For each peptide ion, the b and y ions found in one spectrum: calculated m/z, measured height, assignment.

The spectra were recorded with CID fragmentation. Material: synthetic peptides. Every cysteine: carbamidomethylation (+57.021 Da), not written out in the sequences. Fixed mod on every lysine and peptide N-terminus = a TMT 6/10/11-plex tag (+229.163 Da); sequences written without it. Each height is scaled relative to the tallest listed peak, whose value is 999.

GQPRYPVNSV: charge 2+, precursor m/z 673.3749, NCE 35
205.1183 33 y2
287.1917 274 b1
319.1612 66 y3
415.2502 834 b2
416.2374 351 b5^2
418.2296 22 y4
464.7637 143 b6^2
512.3030 44 b3
514.2980 351 b7^2
515.2824 362 y5
530.2827 22 y9^2
571.3194 878 b8^2
614.8354 626 b9^2
678.3457 176 y6
831.4675 241 b5
834.4468 55 y7
928.5202 11 b6
931.4996 999 y8
1027.5886 274 b7
1059.5582 110 y9
1141.6316 132 b8
1228.6636 11 b9

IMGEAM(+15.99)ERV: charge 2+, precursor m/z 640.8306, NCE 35
274.1874 320 y2
275.6363 40 y4^2
343.2543 490 b1
403.2299 70 y3
404.1869 30 y7^2
469.7072 10 y8^2
474.2948 280 b2
531.3162 140 b3
550.2654 470 y4
582.2911 799 b8^2
621.3025 589 y5
660.3588 999 b4
731.3959 260 b5
750.3451 30 y6
807.3665 260 y7
878.4313 230 b6
938.4070 619 y8
1007.4739 360 b7

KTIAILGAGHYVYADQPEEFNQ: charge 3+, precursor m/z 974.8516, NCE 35
408.1878 22 y3
436.8021 11 b4^2
493.3441 22 b5^2
537.2303 11 y4
549.8862 33 b6^2
578.3969 22 b7^2
613.9155 33 b8^2
642.4262 11 b9^2
710.9557 55 b10^2
763.3257 289 y6
792.4873 100 b11^2
842.0215 333 b12^2
891.3843 44 y7
923.5532 211 b13^2
959.0718 122 b14^2
985.6810 22 b5
1006.4113 22 y8
1016.5852 300 b15^2
1025.9789 22 y18^2
1077.4484 33 y9
1080.6145 999 b16^2
1098.7651 22 b6
1129.1409 11 b17^2
1193.6622 233 b18^2
1226.8236 11 b8
1240.5117 67 y10
1258.1835 422 b19^2
1283.8451 11 b9
1331.7177 355 b20^2
1388.7391 100 b21^2

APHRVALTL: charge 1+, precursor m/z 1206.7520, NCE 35
398.2601 26 b2
516.3392 52 y5
535.3190 246 b3
672.4403 221 y6
691.4201 739 b4
790.4885 272 b5
809.4992 78 y7
861.5256 246 b6
906.5519 999 y8
974.6097 558 b7
1075.6573 597 b8

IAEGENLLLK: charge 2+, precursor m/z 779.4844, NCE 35
343.2543 529 b1
376.2757 889 y1
414.2914 390 b2
415.2891 70 y5^2
479.8104 10 y6^2
489.3598 789 y2
508.3211 10 y7^2
543.3340 749 b3
600.3555 160 b4
602.4438 569 y3
608.3610 20 y9^2
715.5280 320 y4
729.3980 569 b5
829.5709 440 y5
843.4410 390 b6
956.5250 649 b7
958.6135 170 y6
1015.6349 869 y7
1069.6091 669 b8
1144.6775 330 y8
1182.6931 589 b9
1215.7146 999 y9

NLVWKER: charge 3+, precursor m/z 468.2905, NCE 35
175.1190 140 y1
304.1616 10 y2
344.2131 60 b1
424.2530 40 y4^2
457.2972 150 b2
473.7872 20 y5^2
530.3292 40 y6^2
550.3550 180 b5^2
556.3656 130 b3
614.8763 999 b6^2
742.4449 10 b4
847.4988 10 y4

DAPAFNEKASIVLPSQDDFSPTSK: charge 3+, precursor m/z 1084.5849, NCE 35
345.1971 73 b1
376.2757 29 y1
416.2343 59 b2
463.3078 29 y2
584.3242 15 b4
661.4082 264 y4
666.3716 73 b8^2
701.8902 88 b9^2
731.3926 73 b5
748.4402 147 y5
775.8986 29 y12^2
801.9482 338 b11^2
845.4355 29 b6
895.5087 294 y6
908.0245 823 b13^2
956.5508 15 b14^2
974.4781 59 b7
1000.0668 29 b15^2
1010.5356 191 y7
1064.0962 29 b16^2
1121.6096 88 b17^2
1125.5625 73 y8
1139.6384 59 y17^2
1179.1230 338 b18^2
1252.6573 118 b19^2
1253.6211 73 y9
1296.1733 147 b20^2
1331.7360 15 b8
1334.7153 29 y20^2
1340.6532 73 y10
1402.7731 29 b9
1418.7603 162 y22^2
1437.7059 999 y11
1438.7395 691 b23^2
1454.2788 191 y23^2
1489.8051 15 b10
1550.7899 250 y12
1602.8892 44 b11
1649.8584 103 y13
1701.9576 88 b12
1762.9425 15 y14
1815.0416 118 b13
1849.9745 29 y15

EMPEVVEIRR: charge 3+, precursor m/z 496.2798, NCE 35
175.1190 260 y1
222.6557 360 y3^2
287.1770 60 y4^2
331.2201 70 y2
336.7112 170 y5^2
359.2128 160 b1
386.2454 939 y6^2
444.3041 140 y3
450.7667 40 y7^2
490.2533 909 b2
499.2931 20 y8^2
564.8134 300 y9^2
573.3467 230 y4
587.3060 40 b3
656.8602 739 b9^2
672.4152 120 y5
716.3486 999 b4
771.4835 20 y6
815.4171 350 b5
914.4855 70 b6
1043.5281 120 b7
1156.6122 30 b8

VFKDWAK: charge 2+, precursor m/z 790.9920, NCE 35
329.2386 60 b1
374.7132 20 y4^2
376.2757 330 y1
447.3128 50 y2
474.7996 170 b4^2
476.3070 40 b2
553.3422 30 y5^2
567.8392 30 b5^2
603.3578 60 b6^2
626.8763 130 y6^2
633.3922 999 y3
748.4191 130 y4
833.5649 80 b3
948.5919 949 b4
1105.6770 50 y5
1134.6711 70 b5
1205.7083 120 b6
1252.7454 170 y6

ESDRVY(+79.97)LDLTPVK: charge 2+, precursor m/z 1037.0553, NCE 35
359.2128 40 b1
376.2757 460 y1
446.2448 20 b2
475.3441 30 y2
561.2718 360 b3
572.3969 869 y3
586.7811 20 b7^2
629.3383 30 y8^2
644.2946 20 b8^2
673.4446 180 y4
700.8367 20 b9^2
717.3729 100 b4
751.3605 50 b10^2
756.9230 270 y10^2
786.5287 999 y5
799.8869 60 b11^2
814.4365 40 y11^2
816.4413 40 b5
849.4211 90 b12^2
857.9526 200 y12^2
901.5556 130 y6
1059.4709 20 b6
1172.5551 100 b7
1257.6693 80 y8
1287.5819 769 b8
1356.7378 40 y9
1400.6660 120 b9
1501.7137 90 b10
1512.8389 270 y10
1598.7665 20 b11
1697.8348 160 b12
1714.8978 30 y12

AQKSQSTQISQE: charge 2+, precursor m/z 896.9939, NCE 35
301.2073 10 b1
363.1510 20 y3
429.2659 20 b2
476.2351 10 y4
544.8268 40 b6^2
595.3507 100 b7^2
604.2937 40 y5
659.3800 999 b8^2
682.8646 10 y10^2
705.3414 20 y6
715.9220 739 b9^2
746.8939 20 y11^2
759.4380 410 b10^2
786.5238 60 b3
823.4673 699 b11^2
873.5558 70 b4
1001.6144 80 b5
1007.4640 20 y9
1088.6465 50 b6
1189.6941 70 b7
1317.7527 60 b8
1364.7219 20 y10
1430.8368 50 b9
1492.7805 20 y11
1517.8688 30 b10

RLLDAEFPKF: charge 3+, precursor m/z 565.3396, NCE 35
193.6393 20 b1^2
250.1813 20 b2^2
306.7234 60 b3^2
310.7021 130 y3^2
364.2368 999 b4^2
384.2363 50 y4^2
386.2713 70 b1
399.7554 110 b5^2
464.2767 809 b6^2
499.3554 30 b2
523.3442 390 y2
537.8109 569 b7^2
541.7896 20 y7^2
586.3373 40 b8^2
612.4395 30 b3
620.3969 789 y3
727.4664 60 b4
764.9662 40 b9^2
767.4653 260 y4
798.5035 20 b5
896.5079 20 y5
927.5461 130 b6
967.5450 350 y6
1074.6145 80 b7

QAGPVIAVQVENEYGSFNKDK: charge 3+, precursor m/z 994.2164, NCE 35
358.2288 120 b1
376.2757 300 y1
424.7839 20 y3^2
429.2659 100 b2
481.8054 20 y4^2
486.2874 110 b3
491.3027 50 y2
555.3396 30 y5^2
583.3401 30 b4
598.8556 50 y6^2
627.3663 100 y7^2
682.4086 270 b5
708.8980 280 y8^2
773.4193 50 y9^2
795.4926 260 b6
830.4408 180 y10^2
848.5605 60 y3
866.5297 260 b7
894.9620 60 y11^2
944.4963 120 y12^2
962.6035 180 y4
965.5981 230 b8
1008.5256 40 y13^2
1058.0598 110 y14^2
1093.6567 280 b9
1109.6719 80 y5
1150.1204 80 y16^2
1192.7251 70 b10
1196.7040 60 y6
1245.6733 90 b19^2
1248.1809 110 y18^2
1253.7255 230 y7
1276.6917 210 y19^2
1303.1868 999 b20^2
1312.2102 250 y20^2
1321.7677 100 b11
1416.7887 140 y8
1435.8107 20 b12
1545.8313 30 y9
1564.8533 80 b13
1659.8743 70 y10
1727.9166 40 b14
1788.9169 70 y11
1887.9852 30 y12

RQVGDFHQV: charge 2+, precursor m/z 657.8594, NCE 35
246.1448 30 y2
383.2037 50 y3
386.2713 30 b1
393.2270 150 b5^2
466.7612 40 b6^2
514.3299 40 b2
530.2722 270 y4
535.2906 500 b7^2
599.3199 999 b8^2
613.3983 50 b3
670.4198 20 b4
702.3206 20 y6
785.4467 849 b5
801.3890 20 y7
932.5151 90 b6
1069.5741 120 b7